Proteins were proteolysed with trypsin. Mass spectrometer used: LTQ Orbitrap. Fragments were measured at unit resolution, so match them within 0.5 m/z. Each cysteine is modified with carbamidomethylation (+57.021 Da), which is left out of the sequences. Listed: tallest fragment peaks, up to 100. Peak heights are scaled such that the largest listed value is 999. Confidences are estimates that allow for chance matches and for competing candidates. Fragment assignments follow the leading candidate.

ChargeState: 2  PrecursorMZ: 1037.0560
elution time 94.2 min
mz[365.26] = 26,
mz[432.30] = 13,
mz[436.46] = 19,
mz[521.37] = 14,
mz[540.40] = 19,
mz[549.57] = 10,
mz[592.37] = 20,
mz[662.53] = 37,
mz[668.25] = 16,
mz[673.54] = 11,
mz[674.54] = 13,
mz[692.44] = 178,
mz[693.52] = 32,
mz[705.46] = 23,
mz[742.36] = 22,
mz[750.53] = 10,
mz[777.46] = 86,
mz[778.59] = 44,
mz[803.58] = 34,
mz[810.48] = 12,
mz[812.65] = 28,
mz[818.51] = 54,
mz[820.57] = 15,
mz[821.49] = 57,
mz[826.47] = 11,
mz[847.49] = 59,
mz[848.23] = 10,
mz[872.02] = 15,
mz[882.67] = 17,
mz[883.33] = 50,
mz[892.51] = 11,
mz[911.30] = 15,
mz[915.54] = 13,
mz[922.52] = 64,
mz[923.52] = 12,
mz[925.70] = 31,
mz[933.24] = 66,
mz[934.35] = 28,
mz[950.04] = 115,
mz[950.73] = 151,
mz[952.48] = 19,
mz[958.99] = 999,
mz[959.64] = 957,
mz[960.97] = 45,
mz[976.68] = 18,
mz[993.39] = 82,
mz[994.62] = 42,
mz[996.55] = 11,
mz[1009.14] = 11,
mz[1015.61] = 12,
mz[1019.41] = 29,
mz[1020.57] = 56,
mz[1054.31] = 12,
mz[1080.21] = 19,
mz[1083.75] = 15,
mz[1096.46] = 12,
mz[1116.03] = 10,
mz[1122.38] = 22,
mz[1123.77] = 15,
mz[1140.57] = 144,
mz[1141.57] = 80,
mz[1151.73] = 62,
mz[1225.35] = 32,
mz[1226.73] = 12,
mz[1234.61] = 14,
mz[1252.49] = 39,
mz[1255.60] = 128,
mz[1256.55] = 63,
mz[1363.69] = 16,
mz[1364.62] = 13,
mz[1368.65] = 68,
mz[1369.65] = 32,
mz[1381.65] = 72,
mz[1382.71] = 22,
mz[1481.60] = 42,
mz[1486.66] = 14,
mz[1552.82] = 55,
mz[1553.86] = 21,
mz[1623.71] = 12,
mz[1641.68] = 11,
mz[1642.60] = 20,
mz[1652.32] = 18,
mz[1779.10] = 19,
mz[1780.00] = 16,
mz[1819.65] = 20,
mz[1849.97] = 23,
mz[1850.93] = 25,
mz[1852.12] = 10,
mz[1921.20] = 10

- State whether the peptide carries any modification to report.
  None to report.

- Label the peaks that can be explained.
  692.44  y5
1151.73  y9
365.26  b3 +HLN
821.49  b7
922.52  b8 +T
993.39  b9 +A
1140.57  b10 +F
1381.65  b12 +QL
950.04  b16++
959.64  y16-H2O++
803.58  b7-H2O
693.52  y5 iso1
923.52  b8 iso1
1141.57  b10 iso1
1382.71  b12 iso1

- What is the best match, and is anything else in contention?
  - HLNSQQLTAFQLLFAWR (very high, 98%)

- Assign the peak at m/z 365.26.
  m/z 365.26, ion b3, the first 3 residues (HLN), charge 1+.